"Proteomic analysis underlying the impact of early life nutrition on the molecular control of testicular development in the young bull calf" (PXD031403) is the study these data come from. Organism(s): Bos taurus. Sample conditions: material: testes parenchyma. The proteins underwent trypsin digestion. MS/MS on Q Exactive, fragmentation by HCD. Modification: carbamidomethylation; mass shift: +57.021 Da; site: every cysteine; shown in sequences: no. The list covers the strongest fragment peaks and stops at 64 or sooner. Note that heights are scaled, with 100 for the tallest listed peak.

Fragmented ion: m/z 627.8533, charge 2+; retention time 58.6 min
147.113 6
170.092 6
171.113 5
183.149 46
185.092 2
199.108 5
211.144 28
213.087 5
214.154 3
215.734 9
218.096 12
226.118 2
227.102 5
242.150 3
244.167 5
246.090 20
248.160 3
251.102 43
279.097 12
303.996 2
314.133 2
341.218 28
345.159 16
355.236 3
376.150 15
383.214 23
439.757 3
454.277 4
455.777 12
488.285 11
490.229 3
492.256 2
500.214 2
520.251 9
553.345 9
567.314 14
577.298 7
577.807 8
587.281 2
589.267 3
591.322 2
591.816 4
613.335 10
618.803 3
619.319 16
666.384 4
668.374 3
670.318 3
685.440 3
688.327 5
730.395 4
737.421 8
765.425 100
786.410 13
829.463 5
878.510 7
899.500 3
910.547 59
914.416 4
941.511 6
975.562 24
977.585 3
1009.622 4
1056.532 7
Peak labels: y6 685.440 | y8 +PQ 910.547 | y8++ 455.777 | y9 +V 1009.622 | b2 +NM 246.090 | b3 +V 345.159 | a2 218.096
Proposed peptide: NMVPQQALVVR [90%]
Mods: none | Calculated mass: 1253.6914 Da | Error: +0.5 ppm | Explained intensity: 18% | Cleavages seen: 3 of 10 | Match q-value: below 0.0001 | From protein: Sodium/potassium-transporting ATPase subunit alpha-2 (ATP1A2, A2VDL6) | Protein positions: 161-171 | Measured neutral mass: 1253.692 Da
Likely also present: TPDGFAVPEPPK (2+), giving y1 147.113 | b2 199.108 | y2 244.167 | b3 314.133 | y3 341.218 | y5 567.314 | y6 666.384 | b7 688.327 | y7 737.421 | y9 941.511 | y10 1056.532